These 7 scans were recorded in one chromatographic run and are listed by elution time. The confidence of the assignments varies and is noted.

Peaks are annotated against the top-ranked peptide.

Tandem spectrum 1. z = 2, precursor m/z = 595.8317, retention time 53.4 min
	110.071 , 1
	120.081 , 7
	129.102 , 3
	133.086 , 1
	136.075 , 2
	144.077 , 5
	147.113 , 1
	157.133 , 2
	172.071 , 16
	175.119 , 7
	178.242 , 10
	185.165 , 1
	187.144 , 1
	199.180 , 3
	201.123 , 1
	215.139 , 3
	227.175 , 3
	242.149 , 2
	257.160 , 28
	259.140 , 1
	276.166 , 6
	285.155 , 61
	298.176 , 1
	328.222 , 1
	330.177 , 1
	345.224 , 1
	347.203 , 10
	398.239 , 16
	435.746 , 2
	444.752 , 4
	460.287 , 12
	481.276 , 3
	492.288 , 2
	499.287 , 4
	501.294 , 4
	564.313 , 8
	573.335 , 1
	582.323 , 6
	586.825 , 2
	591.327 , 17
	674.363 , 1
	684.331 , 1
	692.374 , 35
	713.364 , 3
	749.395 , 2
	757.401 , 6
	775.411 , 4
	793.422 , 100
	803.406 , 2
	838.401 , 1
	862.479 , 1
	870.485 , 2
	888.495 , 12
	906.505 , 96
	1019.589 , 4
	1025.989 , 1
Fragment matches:
* 144.08 = a2
* 172.07 = b2
* 175.12 = y1
* 187.14 = int(LT-CO)
* 199.18 = int(IL-CO)
* 215.14 = int(LT)
* 227.18 = int(IL)
* 257.16 = a3
* 259.14 = y2-NH3
* 276.17 = y2
* 285.16 = b3
* 328.22 = int(ILT)
* 330.18 = y3-NH3
* 347.20 = y3
* 398.24 = b4
* 444.75 = y8-H2O 2+
* 460.29 = y4
* 481.28 = b5-H2O
* 499.29 = b5
* 501.29 = y9-H2O 2+
* 582.32 = b6-H2O
* 586.83 = parent-H2O 2+
* 591.33 = y5
* 674.36 = y6-H2O
* 692.37 = y6
* 713.36 = b7-H2O
* 775.41 = y7-H2O
* 793.42 = y7
* 888.50 = y8-H2O
* 906.51 = y8
* 1019.59 = y9
Candidate: (carb)-GAILTTMLATR
Probability correct: 90%
Error: -0.0 ppm
Matched intensity: 88%
Stretches of unproven order: G1-A2

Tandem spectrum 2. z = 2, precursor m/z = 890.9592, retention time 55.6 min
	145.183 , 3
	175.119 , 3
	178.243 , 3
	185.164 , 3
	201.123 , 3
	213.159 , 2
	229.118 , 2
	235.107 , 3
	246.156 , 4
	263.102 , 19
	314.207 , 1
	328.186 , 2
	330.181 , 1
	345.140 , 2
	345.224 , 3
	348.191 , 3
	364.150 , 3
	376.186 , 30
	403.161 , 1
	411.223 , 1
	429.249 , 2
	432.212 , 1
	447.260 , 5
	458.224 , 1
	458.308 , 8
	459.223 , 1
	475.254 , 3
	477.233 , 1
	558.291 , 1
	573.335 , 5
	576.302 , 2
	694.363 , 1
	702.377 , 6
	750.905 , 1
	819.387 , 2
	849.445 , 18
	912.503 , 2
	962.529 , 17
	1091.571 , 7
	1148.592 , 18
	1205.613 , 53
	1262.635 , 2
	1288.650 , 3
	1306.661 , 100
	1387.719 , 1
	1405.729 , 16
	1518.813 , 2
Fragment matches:
* 175.12 = y1
* 185.16 = int(LV-CO)
* 201.12 = int(VT)
* 213.16 = int(LV)
* 229.12 = int(DL)
* 235.11 = a2
* 246.16 = y2
* 263.10 = b2
* 314.21 = int(LVT)
* 328.19 = int(DLV)
* 345.14 = int(TGGE)
* 345.22 = y3
* 348.19 = a3
* 376.19 = b3
* 447.26 = a4
* 458.31 = y4
* 475.25 = b4
* 558.29 = b5-H2O
* 573.34 = y5
* 576.30 = b5
* 694.36 = y13-H2O 2+
* 702.38 = y6
* 750.91 = y14-H2O 2+
* 819.39 = b8
* 849.45 = y7
* 962.53 = y8
* 1091.57 = y9
* 1148.59 = y10
* 1205.61 = y11
* 1288.65 = y12-H2O
* 1306.66 = y12
* 1387.72 = y13-H2O
* 1405.73 = y13
* 1518.81 = y14
Candidate: FDLVTGGELFEDIVAR
Probability correct: 99%
Error: -0.3 ppm
Matched intensity: 94%
Specificity: one end was not made by the enzyme
Stretches of unproven order: F1-D2

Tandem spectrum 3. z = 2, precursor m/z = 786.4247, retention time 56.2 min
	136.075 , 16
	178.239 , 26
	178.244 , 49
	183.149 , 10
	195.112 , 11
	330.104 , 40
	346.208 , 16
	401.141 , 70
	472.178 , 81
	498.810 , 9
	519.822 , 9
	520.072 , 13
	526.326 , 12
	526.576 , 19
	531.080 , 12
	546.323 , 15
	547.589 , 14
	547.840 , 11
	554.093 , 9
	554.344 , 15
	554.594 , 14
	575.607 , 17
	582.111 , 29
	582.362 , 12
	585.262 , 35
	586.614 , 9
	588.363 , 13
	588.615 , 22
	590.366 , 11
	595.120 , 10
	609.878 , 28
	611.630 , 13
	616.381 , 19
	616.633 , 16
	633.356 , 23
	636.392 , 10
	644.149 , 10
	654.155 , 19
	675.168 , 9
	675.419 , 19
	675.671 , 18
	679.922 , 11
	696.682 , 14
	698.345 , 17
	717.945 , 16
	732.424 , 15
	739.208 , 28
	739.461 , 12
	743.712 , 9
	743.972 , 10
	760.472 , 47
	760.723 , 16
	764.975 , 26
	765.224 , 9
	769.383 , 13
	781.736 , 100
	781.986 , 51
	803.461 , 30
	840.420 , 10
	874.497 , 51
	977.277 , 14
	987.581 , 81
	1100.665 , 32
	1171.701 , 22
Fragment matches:
* 330.10 = b3
* 346.21 = y3
* 401.14 = b4
* 472.18 = b5
* 546.32 = y5
* 585.26 = b6
* 633.36 = y6
* 698.35 = b7
* 732.42 = y7
* 769.38 = b8
* 803.46 = y8
* 840.42 = b9
* 874.50 = y9
* 987.58 = y10
* 1100.67 = y11
* 1171.70 = y12
Candidate: (carb)-NDGAAILAAVSSIAQK
Probability correct: 90%
Error: +2.1 ppm
Matched intensity: 38%
Stretches of unproven order: N1-G3, S12-I13, A14-K16

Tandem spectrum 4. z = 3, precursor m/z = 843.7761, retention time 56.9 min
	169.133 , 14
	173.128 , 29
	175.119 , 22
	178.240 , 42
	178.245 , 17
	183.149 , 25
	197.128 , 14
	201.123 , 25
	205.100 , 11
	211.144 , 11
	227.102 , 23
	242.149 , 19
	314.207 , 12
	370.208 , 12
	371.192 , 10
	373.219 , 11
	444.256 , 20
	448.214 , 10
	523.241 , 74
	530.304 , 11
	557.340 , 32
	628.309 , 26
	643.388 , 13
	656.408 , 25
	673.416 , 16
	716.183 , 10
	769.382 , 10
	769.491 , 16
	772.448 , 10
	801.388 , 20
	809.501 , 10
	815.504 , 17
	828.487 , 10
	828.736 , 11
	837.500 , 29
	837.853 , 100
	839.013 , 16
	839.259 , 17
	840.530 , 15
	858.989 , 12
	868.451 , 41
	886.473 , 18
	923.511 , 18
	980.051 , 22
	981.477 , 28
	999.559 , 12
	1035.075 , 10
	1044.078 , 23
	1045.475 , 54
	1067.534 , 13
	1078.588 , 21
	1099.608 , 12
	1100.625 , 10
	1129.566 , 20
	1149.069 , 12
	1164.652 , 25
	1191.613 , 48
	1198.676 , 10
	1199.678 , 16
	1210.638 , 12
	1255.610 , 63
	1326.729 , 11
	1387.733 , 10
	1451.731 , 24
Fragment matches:
* 175.12 = y1
* 370.21 = int(VGVN)
* 523.24 = y9 2+
* 628.31 = y11 2+
* 769.38 = b8
* 801.39 = y7
* 868.45 = b9
* 981.48 = y9-CH4SO
* 1045.48 = y9
* 1078.59 = b11
* 1191.61 = y11-CH4SO
* 1255.61 = y11
* 1387.73 = y13-CH4SO
* 1451.73 = y13
Candidate: DVGQVGVNVPIPVPLPM(ox)FSFTGSR
Probability correct: 75%
Other contenders: DVGQVGVNVPIPVPLP(ox)MFSFTGSR - 15%
Same sequence; the site is what is uncertain.

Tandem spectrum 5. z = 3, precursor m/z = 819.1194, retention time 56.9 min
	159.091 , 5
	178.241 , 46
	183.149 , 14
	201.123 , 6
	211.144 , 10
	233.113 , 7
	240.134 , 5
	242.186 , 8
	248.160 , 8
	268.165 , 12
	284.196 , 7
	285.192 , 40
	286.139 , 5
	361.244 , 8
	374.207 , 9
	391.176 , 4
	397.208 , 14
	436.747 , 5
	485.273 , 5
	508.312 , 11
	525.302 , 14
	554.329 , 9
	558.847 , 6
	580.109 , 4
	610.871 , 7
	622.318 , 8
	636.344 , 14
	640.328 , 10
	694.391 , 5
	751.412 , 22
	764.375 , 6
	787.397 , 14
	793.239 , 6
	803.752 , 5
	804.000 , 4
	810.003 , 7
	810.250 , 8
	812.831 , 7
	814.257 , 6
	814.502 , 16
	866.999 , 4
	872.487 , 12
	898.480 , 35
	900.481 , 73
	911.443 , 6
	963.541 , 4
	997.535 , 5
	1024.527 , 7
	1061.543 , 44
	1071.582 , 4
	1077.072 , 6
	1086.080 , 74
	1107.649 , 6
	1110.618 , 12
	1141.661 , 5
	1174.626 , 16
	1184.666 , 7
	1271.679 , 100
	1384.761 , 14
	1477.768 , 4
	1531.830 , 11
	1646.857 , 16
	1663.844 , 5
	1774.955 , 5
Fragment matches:
* 159.09 = imm. W
* 183.15 = int(LP-CO)
* 211.14 = int(LP)
* 248.16 = y2
* 268.17 = b2-NH3
* 285.19 = b2
* 361.24 = y3
* 374.21 = int(PLY)
* 391.18 = int(FGW)
* 397.21 = int(PGLE)
* 508.31 = y4
* 525.30 = int(PGLEK)
* 636.34 = y10 2+
* 640.33 = int(PGLEKD)
* 694.39 = y5
* 751.41 = y6
* 764.38 = int(PLYFGW)
* 898.48 = y7
* 1061.54 = y8
* 1071.58 = b9
* 1077.07 = y18-H2O 2+
* 1086.08 = y18 2+
* 1174.63 = y9
* 1184.67 = b10
* 1271.68 = y10
* 1384.76 = y11
* 1531.83 = y12
* 1646.86 = y13
* 1774.96 = y14
Candidate: LK(carb)PGLEKDFLPLYFGWFLTK
Probability correct: 80%
Other contenders: (carb)-LKPGLEKDFLPLYFGWFLTK - 5%
Same sequence; the site is what is uncertain.

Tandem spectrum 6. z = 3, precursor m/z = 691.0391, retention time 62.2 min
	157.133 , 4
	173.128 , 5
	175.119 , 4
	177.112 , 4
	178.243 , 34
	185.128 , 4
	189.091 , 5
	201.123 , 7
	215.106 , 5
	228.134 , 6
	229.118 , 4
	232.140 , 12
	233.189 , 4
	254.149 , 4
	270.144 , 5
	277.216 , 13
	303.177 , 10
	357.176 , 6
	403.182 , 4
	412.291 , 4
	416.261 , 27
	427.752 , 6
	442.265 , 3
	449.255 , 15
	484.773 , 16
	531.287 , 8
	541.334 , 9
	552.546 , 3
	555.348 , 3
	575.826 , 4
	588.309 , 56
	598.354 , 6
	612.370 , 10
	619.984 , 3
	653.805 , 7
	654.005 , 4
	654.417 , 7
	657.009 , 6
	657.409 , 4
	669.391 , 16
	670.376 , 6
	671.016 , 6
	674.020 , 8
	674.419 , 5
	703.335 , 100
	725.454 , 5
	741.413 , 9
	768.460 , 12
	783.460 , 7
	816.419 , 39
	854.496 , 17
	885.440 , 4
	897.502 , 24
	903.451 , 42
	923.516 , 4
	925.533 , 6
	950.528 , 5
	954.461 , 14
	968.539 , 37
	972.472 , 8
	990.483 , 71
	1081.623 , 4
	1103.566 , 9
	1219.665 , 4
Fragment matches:
* 157.13 = int(LA-CO)
* 173.13 = int(LS-CO)
* 175.12 = y1
* 185.13 = int(LA)
* 201.12 = int(LS)
* 228.13 = b2
* 229.12 = int(VE)
* 232.14 = y2
* 303.18 = y3
* 357.18 = b3
* 403.18 = int(SSLD)
* 412.29 = int(KLAV)
* 416.26 = y4
* 442.27 = int(EKLA)
* 449.26 = b8 2+
* 484.77 = b9 2+
* 531.29 = y5
* 575.83 = b11-H2O 2+
* 588.31 = y6
* 598.35 = b5
* 669.39 = b6
* 703.34 = y7
* 768.46 = b7
* 816.42 = y8
* 885.44 = y9-H2O
* 897.50 = b8
* 903.45 = y9
* 950.53 = b9-H2O
* 968.54 = b9
* 972.47 = y10-H2O
* 990.48 = y10
* 1081.62 = b10
* 1103.57 = y11
Candidate: (carb)-AIEKLAVEALSSLDGDLAGR
Probability correct: 70%

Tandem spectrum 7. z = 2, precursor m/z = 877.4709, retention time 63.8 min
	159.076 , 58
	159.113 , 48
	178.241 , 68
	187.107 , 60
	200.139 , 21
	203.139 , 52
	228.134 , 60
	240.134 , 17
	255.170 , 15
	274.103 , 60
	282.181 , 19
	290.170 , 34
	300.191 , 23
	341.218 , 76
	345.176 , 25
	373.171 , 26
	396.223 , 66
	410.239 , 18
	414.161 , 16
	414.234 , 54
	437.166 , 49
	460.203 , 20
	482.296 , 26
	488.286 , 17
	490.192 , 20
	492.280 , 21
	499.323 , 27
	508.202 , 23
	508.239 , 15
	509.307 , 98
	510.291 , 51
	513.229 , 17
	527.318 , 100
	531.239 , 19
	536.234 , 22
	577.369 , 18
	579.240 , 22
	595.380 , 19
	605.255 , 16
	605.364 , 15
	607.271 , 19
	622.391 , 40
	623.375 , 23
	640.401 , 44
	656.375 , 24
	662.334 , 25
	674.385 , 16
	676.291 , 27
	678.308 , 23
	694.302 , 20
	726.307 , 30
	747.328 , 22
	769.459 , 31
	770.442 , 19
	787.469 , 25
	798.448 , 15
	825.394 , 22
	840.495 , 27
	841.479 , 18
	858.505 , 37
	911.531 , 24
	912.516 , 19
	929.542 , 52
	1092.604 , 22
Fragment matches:
* 159.08 = int(TG)
* 159.11 = a2
* 187.11 = b2
* 200.14 = int(IN-CO)
* 203.14 = y2
* 228.13 = int(IN)
* 274.10 = int(TGD)
* 282.18 = b3-H2O
* 290.17 = y3
* 300.19 = b3
* 341.22 = int(INL)
* 373.17 = int(TGDV)
* 396.22 = b4-H2O
* 414.23 = b4
* 437.17 = int(YTGD)
* 488.29 = int(NLLF)
* 499.32 = a5
* 509.31 = b5-H2O
* 510.29 = b5-NH3
* 527.32 = b5
* 622.39 = b6-H2O
* 623.38 = b6-NH3
* 640.40 = b6
* 662.33 = y7
* 769.46 = b7-H2O
* 770.44 = b7-NH3
* 787.47 = b7
* 825.39 = y8
* 840.50 = b8-H2O
* 841.48 = b8-NH3
* 858.51 = b8
* 911.53 = b9-H2O
* 912.52 = b9-NH3
* 929.54 = b9
* 1092.60 = b10
Candidate: SVINLLFAAYTGDVSAL
Probability correct: 99%
Error: -1.5 ppm
Matched intensity: 69%
Specificity: one end was not made by the enzyme
Stretches of unproven order: S1-V2, T11-V14, A16-L17

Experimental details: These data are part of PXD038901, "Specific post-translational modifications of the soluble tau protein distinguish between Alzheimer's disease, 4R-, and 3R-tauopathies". In terms of species, the sample is from Homo sapiens. The study asks whether post-translational modifications of soluble and aggregated tau distinguish Alzheimer's disease, 4R-tauopathies and 3R-tauopathies. Post mortem cortex from Alzheimer's disease, corticobasal degeneration, Pick's disease, frontotemporal lobar degeneration and non-demented control donors was split into sarkosyl-soluble and sarkosyl-insoluble fractions. These were analysed by untargeted and targeted LC-MS/MS. Sample details: material: post mortem brain cortex. Proteins were subjected to digestion with trypsin. Setup: Orbitrap Fusion Lumos, HCD.